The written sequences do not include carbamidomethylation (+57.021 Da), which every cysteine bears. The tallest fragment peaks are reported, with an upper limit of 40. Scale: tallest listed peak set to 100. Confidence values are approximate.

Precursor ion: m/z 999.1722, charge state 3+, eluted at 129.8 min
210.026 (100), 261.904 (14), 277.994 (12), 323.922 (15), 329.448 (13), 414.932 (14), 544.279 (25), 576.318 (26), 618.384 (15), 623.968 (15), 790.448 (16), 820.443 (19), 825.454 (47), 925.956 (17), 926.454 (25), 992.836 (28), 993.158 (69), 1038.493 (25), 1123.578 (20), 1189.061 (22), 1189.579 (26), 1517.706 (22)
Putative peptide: DSSTRASELEAQLESSKQQVSDLSASLK picked at isotope +1 [60%]
Neutral mass: 2994.495 Da (M+1 peak)
Marked peaks:
210.026 100 ?
261.904 14 ?
277.994 12 ?
323.922 15 ?
329.448 13 ?
414.932 14 ?
544.279 25 ?
576.318 26 ?
618.384 15 y6
623.968 15 ?
790.448 16 ?
820.443 19 y8
825.454 47 ?
925.956 17 ?
926.454 25 ?
992.836 28 precursor-H2O³⁺
993.158 69 precursor-NH3³⁺
1038.493 25 b19²⁺
1123.578 20 ?
1189.061 22 b22²⁺
1189.579 26 ?
1517.706 22 b14

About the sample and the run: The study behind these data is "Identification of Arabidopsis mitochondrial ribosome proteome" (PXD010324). Biological source: Arabidopsis thaliana. Sample conditions: material: purified mitochondria from flowers; dose: 100 mM KCl. Digestion of the proteins employed trypsin. The mass spectrometer was Q Exactive.